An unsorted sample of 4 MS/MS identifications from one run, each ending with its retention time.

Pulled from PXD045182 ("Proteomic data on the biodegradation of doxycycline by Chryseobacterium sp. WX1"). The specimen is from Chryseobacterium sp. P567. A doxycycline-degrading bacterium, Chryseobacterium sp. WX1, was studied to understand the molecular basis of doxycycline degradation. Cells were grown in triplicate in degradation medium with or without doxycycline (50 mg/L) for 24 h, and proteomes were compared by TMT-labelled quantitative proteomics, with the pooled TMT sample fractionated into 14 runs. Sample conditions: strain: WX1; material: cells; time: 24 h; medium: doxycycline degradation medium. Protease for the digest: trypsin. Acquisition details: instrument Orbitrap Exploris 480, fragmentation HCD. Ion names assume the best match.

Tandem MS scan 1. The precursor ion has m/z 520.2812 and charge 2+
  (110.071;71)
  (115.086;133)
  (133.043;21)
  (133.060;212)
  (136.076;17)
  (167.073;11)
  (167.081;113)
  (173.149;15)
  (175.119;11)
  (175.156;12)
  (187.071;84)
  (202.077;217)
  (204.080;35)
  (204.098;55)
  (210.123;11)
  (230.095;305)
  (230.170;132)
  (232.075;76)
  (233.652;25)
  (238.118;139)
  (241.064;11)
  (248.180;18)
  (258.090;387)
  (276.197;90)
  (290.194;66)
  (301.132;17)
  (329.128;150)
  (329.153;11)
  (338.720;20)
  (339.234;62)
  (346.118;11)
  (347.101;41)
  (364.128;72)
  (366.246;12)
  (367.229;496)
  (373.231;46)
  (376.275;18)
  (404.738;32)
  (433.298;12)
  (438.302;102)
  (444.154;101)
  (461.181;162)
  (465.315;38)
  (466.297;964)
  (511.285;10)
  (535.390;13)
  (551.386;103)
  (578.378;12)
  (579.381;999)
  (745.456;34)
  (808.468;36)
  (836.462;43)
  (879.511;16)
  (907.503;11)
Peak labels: 110.071 immonium H, 133.043 immonium C(cam), 133.060 y1, 187.071 y2-NH3, 204.080 int. C[Carbamidomethyl]A-CO, 204.098 y2, 230.095 int. PC[Carbamidomethyl]-CO, 230.170 tag ion, 232.075 int. C[Carbamidomethyl]A, 258.090 int. PC[Carbamidomethyl], 329.128 int. PC[Carbamidomethyl]A, 338.720 b4++, 339.234 a1, 346.118 y3-H2O, 347.101 y3-NH3, 364.128 y3, 367.229 b1, 438.302 a2, 444.154 y4-NH3, 461.181 y4, 466.297 b2, 551.386 a3, 579.381 b3, 808.468 a5, 836.462 b5, 879.511 a6, 907.503 b6
Proposed peptide: [TMT6plex]-HVIPC[Carbamidomethyl]AN - high, 99%
Retention time: 16.7 min

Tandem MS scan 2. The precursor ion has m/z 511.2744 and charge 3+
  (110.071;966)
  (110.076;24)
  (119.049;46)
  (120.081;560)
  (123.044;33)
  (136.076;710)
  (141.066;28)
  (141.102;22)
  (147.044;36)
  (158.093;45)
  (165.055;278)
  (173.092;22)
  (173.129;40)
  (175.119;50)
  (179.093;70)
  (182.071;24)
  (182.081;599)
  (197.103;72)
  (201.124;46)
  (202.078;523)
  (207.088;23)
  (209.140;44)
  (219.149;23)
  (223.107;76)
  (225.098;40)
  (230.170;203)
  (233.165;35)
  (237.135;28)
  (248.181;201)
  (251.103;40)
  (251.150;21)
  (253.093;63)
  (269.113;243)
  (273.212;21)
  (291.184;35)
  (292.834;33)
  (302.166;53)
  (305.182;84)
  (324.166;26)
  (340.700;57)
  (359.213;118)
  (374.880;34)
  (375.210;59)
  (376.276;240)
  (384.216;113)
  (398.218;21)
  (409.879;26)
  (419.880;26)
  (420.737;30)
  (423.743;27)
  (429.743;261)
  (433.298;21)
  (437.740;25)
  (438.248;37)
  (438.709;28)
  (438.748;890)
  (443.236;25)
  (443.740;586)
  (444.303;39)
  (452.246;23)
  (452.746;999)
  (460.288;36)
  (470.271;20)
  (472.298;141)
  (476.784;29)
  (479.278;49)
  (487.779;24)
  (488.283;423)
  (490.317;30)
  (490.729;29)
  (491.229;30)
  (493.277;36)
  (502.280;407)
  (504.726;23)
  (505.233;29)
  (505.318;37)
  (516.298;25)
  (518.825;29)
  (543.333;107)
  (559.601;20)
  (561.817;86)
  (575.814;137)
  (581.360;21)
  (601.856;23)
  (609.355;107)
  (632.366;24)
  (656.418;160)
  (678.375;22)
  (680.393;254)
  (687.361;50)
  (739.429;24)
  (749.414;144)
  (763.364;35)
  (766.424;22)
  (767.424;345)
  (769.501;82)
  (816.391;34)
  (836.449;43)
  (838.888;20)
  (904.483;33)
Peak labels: 110.071 immonium H, 120.081 immonium F, 136.076 immonium Y, 173.129 int. LS-CO, 182.081 y1, 197.103 int. SH-CO, 201.124 int. LS, 207.088 int. SH-H2O, 209.140 int. HV-CO, 225.098 int. SH, 230.170 tag ion, 237.135 int. HV, 251.103 y2-H2O, 251.150 int. IH, 269.113 y2, 305.182 b3++, 324.166 int. SHV, 340.700 b4++, 359.213 b1, 375.210 b5-H2O++, 384.216 b5++, 443.740 b6-H2O++, 444.303 a2, 452.746 b6++, 472.298 b2, 493.277 b7-H2O++, 502.280 b7++, 575.814 b8++, 581.360 a3, 609.355 b3, 680.393 b4, 739.429 a5, 749.414 b5-H2O, 767.424 b5, 904.483 b6
Proposed peptide: [TMT6plex]-EIHASHVFLSY - high, 99%
Retention time: 29.8 min

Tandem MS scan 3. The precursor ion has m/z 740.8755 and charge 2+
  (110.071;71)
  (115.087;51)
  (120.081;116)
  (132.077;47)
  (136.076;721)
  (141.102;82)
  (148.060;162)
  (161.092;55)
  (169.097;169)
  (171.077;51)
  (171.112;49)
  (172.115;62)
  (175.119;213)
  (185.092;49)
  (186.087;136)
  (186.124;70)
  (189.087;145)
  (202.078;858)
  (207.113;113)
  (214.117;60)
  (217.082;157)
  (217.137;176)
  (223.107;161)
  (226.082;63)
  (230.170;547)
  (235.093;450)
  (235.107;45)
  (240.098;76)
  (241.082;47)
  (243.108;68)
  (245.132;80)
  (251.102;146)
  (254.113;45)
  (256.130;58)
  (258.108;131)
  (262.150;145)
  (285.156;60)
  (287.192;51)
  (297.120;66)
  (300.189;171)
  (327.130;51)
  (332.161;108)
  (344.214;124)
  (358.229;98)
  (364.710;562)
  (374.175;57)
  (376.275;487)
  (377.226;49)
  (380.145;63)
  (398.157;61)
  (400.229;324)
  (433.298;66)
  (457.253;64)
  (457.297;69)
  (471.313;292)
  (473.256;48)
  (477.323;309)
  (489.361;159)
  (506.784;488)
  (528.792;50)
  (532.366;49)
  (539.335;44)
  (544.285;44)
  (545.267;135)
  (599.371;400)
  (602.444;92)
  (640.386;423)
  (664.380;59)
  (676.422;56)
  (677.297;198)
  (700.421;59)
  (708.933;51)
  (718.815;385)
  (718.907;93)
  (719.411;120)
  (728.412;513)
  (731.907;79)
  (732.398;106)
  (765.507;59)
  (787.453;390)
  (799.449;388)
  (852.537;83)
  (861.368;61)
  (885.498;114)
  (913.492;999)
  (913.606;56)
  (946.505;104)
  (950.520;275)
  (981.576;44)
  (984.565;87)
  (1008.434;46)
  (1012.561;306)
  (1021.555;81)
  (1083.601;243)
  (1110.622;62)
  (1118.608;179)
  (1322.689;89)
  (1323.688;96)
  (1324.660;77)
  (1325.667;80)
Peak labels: 136.076 immonium Y, 148.060 y1, 217.082 y2-H2O, 230.170 tag ion, 235.093 y2, 285.156 int. ANV, 287.192 b1, 358.229 b2, 380.145 y3-H2O, 398.157 y3, 471.313 b3, 599.371 b4, 700.421 a5, 728.412 b5, 799.449 b6, 885.498 a7, 913.492 b7, 984.565 a8, 1012.561 b8, 1083.601 b9
Proposed peptide: [TMT6plex]-GALQEANVAYSE - high, 99%
Retention time: 26.0 min

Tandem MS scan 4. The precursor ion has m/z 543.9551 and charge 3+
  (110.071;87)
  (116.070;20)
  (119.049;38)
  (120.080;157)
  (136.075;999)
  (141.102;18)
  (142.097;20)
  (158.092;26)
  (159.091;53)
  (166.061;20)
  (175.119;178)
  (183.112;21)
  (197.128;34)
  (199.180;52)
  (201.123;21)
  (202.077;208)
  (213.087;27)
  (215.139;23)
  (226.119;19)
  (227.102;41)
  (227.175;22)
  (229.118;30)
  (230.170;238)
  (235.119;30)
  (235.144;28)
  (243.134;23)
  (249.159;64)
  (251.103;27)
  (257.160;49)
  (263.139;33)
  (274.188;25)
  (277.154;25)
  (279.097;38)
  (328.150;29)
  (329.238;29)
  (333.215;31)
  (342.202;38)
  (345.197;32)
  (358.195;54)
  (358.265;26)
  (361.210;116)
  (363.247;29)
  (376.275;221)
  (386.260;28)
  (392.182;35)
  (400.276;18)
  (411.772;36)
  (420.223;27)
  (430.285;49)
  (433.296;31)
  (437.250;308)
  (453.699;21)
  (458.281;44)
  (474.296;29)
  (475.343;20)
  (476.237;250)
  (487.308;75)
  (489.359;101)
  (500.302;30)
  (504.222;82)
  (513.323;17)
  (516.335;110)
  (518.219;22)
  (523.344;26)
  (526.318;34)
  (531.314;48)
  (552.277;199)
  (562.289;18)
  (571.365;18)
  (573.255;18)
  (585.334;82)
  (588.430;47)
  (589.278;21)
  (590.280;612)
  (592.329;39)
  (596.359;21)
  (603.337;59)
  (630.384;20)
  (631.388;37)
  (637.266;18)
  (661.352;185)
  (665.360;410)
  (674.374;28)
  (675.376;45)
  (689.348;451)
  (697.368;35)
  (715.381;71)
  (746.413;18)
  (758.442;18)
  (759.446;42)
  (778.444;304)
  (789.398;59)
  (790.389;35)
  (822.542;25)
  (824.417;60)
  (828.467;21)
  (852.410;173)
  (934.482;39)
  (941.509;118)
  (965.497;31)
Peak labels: 136.075 immonium Y, 158.092 y1-NH3, 175.119 y1, 199.180 int. II-CO, 201.123 int. ID-CO, 227.175 int. II, 229.118 int. ID, 230.170 tag ion, 235.144 int. VY-CO, 249.159 int. YI-CO, 251.103 int. DY-CO, 257.160 y2-NH3, 263.139 int. VY, 274.188 y2, 277.154 int. YI, 279.097 int. DY, 333.215 a1, 342.202 int. IID, 361.210 b1, 392.182 int. IDY, 420.223 y3-NH3, 437.250 y3, 476.237 b2, 552.277 y4, 562.289 a3, 573.255 b3-NH3, 590.280 b3, 661.352 a4, 665.360 y5, 689.348 b4, 778.444 y6, 824.417 a5, 852.410 b5, 941.509 y7, 965.497 b6
Proposed peptide: [TMT6plex]-MN[Deamidated]NVYIIDYVR - high, 98%
Retention time: 38.4 min